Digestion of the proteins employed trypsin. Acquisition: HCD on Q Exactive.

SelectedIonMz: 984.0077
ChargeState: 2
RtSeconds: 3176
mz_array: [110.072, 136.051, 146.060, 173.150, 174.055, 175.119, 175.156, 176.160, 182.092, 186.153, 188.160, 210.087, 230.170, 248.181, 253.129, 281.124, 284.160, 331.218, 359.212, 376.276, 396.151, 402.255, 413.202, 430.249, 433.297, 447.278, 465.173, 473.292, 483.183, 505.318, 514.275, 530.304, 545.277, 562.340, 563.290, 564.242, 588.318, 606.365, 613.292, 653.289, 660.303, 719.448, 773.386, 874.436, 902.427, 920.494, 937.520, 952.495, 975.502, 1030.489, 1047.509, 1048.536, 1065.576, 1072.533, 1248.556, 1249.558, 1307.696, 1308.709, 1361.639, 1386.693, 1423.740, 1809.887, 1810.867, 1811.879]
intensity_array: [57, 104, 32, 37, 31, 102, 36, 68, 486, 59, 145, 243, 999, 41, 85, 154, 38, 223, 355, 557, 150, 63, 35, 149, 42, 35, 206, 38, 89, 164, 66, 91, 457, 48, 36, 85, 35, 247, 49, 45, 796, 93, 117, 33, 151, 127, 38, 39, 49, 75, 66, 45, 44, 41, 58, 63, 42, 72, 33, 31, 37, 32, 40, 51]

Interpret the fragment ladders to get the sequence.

In neutral form, the 2+ precursor at m/z 984.0077 has a mass of 1966.001 Da.

y ions: C-terminus first, starting mass water plus a proton (19.018):
y1 376.276: +357.258 = K(+229.16)
y2 505.318: +129.042 = E
y3 606.365: +101.047 = T
y4 719.448: +113.083 = L/I
y 937.520: +218.072 = a gap, perhaps A + M(+15.99), or M + S
y 1065.576: +128.056 = Q
y 1307.696: +242.120 = a gap, perhaps E + L/I, or N + Q
From the final y ion to the whole peptide (MH+): 659.31 = residues not identified by this step

We read the b series from the N-terminus, starting from a proton (1.007):
b1 359.212: +358.205 = E with the terminal +229.16
b2 430.249: +71.037 = A
b3 545.277: +115.028 = D
b4 660.303: +115.026 = D
b5 773.386: +113.083 = L/I
b6 902.427: +129.041 = E
b7 1030.489: +128.062 = Q
b 1248.556: +218.067 = a gap, perhaps A + M(+15.99), or M + S
b 1361.639: +113.083 = L/I
Subtract the last b ion from the whole peptide (MH+, less water): 587.36 = residues not identified by this step

These singly charged ions give only part of the sequence: [+229.1629]-EADDLEQ[218.067]LTEK[+229.1629]. L stands for leucine or isoleucine, which have the same mass.

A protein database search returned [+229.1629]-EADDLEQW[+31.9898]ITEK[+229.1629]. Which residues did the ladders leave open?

218.067: W[+31.9898], 218.069 by calculation
Peptide mass: 1965.994 Da (calculated).

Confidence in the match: fairly confident
Interpreted peaks: 230.170 = whole tag; 331.218 = a1; 359.212 = b1; 376.276 = y1; 402.255 = a2; 430.249 = b2; 505.318 = y2; 545.277 = b3; 606.365 = y3; 660.303 = b4; 719.448 = y4; 773.386 = b5; 874.436 = a6; 902.427 = b6; 920.494 = y5-NH3; 937.520 = y5; 1030.489 = b7; 1065.576 = y6; 1248.556 = b8; 1249.558 = b8+i; 1307.696 = y8; 1361.639 = b9